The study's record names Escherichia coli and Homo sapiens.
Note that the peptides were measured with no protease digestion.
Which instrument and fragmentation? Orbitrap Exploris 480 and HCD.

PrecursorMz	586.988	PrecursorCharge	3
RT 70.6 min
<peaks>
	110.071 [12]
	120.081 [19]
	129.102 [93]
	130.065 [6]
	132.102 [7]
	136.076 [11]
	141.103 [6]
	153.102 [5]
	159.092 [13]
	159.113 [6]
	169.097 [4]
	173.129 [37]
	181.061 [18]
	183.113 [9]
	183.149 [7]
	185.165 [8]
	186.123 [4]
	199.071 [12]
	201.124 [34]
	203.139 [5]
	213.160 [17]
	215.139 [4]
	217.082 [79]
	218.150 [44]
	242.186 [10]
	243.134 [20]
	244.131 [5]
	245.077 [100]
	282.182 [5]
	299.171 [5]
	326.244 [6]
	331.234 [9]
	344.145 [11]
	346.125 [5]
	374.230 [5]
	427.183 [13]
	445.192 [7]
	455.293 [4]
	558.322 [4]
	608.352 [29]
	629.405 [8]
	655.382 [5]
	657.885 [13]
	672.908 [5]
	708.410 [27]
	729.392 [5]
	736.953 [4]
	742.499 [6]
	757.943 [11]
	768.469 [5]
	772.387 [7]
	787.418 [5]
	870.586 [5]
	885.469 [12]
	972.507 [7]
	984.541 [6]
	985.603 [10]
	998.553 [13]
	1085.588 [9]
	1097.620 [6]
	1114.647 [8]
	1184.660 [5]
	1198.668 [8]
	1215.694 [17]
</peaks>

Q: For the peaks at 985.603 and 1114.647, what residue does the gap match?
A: Spacing 129.044 -> glutamate (E), residue mass 129.043.

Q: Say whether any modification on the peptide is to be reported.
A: Modifications to report: none.

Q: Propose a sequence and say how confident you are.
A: DEVTVTEDKINALIKA
Match probability: 99%
Also possible: nothing close

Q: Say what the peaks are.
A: 218.15 [y2], 331.23 [y3], 629.41 [y6], 870.59 [y8], 985.60 [y9], 1114.65 [y10], 1215.69 [y11], 608.35 [y11++], 657.89 [y12++], 708.41 [y13++], 757.94 [y14++], 245.08 [b2], 344.15 [b3], 445.19 [b4], 201.12 [y2-NH3], 1097.62 [y10-NH3], 1198.67 [y11-NH3], 427.18 [b4-H2O], 217.08 [a2], 242.19 [internal KI], 244.13 [internal DK], 299.17 [internal INA], 346.13 [internal TED]

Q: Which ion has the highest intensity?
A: The peak at m/z 245.077 is b2: the first 2 residues (DE), charge 1+.

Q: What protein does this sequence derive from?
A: Large ribosomal subunit protein P1 (RPLP1, P05386, Homo sapiens), residues 19 to 34.

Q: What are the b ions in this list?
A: b2, b3 and b4.

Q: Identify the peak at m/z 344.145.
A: m/z 344.145 represents b3, namely the first 3 residues (DEV), charge 1+.